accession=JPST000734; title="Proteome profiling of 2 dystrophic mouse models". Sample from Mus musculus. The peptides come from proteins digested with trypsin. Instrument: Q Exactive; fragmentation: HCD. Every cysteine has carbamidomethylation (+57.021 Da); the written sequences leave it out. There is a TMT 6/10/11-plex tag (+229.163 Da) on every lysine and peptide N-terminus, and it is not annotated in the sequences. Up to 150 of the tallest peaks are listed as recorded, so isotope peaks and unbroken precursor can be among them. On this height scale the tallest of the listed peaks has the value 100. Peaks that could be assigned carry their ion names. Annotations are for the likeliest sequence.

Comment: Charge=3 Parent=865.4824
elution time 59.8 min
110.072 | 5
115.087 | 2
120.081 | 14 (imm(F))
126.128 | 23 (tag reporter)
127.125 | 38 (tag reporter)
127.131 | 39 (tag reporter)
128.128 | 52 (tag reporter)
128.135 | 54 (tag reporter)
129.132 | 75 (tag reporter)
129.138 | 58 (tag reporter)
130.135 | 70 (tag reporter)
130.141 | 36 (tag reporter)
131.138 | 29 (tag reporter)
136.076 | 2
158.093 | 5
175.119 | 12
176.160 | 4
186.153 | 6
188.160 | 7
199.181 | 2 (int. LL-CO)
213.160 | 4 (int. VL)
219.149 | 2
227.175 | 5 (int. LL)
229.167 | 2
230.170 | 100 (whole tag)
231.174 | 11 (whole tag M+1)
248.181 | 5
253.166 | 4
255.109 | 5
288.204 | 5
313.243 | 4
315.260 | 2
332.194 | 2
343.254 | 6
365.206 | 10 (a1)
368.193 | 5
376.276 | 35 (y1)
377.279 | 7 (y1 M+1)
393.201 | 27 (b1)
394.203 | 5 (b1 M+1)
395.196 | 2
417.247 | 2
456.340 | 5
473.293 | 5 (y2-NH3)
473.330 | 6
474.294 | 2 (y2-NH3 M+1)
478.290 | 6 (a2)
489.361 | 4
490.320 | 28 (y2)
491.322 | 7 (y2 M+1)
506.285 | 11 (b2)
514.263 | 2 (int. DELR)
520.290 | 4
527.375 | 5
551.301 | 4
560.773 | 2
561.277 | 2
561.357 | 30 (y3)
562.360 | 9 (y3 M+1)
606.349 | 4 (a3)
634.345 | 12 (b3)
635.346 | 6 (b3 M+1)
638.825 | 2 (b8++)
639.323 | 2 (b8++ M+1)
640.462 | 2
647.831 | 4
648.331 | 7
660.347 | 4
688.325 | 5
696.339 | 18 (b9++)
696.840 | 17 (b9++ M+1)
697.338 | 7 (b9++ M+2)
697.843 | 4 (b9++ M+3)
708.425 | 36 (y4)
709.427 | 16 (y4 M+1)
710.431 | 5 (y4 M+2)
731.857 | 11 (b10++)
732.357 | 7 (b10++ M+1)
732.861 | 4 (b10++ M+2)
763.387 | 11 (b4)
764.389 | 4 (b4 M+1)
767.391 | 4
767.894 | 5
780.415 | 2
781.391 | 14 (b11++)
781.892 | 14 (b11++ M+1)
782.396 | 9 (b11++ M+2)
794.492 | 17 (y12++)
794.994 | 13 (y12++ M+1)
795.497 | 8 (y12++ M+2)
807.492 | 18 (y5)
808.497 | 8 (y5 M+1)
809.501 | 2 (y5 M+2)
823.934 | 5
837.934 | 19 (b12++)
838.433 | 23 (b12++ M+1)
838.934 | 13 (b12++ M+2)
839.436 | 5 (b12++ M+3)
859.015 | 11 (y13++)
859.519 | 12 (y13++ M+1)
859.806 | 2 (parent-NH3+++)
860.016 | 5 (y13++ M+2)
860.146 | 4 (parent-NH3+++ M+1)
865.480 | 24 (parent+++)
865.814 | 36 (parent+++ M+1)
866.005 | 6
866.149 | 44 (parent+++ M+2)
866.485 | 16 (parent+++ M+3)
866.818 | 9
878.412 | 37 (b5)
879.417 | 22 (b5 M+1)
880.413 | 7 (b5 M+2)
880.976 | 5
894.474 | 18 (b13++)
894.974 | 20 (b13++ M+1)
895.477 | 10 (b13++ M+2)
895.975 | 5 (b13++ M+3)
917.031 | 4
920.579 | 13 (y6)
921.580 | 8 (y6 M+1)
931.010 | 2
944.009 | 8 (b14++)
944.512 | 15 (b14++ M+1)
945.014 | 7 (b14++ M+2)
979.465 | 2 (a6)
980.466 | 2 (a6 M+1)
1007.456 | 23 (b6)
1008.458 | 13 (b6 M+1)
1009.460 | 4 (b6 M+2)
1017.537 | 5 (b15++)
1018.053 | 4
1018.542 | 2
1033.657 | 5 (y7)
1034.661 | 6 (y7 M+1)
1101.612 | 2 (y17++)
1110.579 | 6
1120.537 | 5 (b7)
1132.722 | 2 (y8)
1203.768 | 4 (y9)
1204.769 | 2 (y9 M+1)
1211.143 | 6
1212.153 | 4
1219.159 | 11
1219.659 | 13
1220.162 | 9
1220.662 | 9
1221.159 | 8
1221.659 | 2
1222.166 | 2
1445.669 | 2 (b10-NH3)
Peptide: M[+31.9898]LQEDELRDAVLLVFANK - very likely, 90%
Modified residues: dioxidation on M1
Theoretical neutral mass: 2593.4191 Da
Mass error: +2.4 ppm
Backbone bonds with an ion: 17 of 17
Source protein: ADP-ribosylation factor 5 (Arf5, P84084)
Location: 110-127
Species: Mus musculus
Observed mass: 2593.425 Da
Residues whose order the peaks leave open: none